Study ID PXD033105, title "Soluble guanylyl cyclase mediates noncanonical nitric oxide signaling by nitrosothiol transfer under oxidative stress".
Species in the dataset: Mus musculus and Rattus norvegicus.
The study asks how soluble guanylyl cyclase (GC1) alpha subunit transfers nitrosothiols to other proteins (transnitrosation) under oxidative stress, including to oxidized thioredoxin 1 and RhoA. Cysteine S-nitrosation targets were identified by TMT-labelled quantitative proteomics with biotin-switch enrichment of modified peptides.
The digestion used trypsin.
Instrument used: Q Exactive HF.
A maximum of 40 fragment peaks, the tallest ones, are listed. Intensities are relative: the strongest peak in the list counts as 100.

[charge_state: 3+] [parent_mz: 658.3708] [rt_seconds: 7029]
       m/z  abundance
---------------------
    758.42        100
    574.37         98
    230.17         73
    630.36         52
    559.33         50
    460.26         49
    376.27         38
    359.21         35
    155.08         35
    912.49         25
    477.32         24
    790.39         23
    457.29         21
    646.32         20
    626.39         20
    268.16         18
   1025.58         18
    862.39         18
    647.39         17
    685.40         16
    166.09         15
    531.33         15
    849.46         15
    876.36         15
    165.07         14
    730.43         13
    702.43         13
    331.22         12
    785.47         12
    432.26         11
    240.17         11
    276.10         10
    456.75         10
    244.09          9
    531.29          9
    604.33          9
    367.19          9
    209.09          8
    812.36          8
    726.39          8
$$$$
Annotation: [(155.08, "internal PG"), (230.17, "intact tag"), (268.16, "internal PGL"), (276.10, "internal M[Oxidation]Q"), (331.22, "a1"), (359.21, "b1"), (376.27, "y1"), (432.26, "a2"), (460.26, "b2"), (477.32, "y2"), (531.33, "a3"), (559.33, "b3"), (574.37, "y3"), (630.36, "b4"), (685.40, "y4-NH3"), (702.43, "y4"), (730.43, "a5"), (758.42, "b5"), (785.47, "y5-CH4SO"), (849.46, "y5"), (912.49, "b7"), (1025.58, "b8")]
Proposed peptides:
* [TMT6plex]-ETVAQPGLVM[Oxidation]QPTK[TMT6plex] | 99%
Precursor mass error: -8.3 ppm; Matched intensity: 75%; Bonds covered: 12 of 13; From protein: Protein TANC1 (Tanc1, Q6F6B3); Protein positions: 1506-1519; Taxon: Rattus norvegicus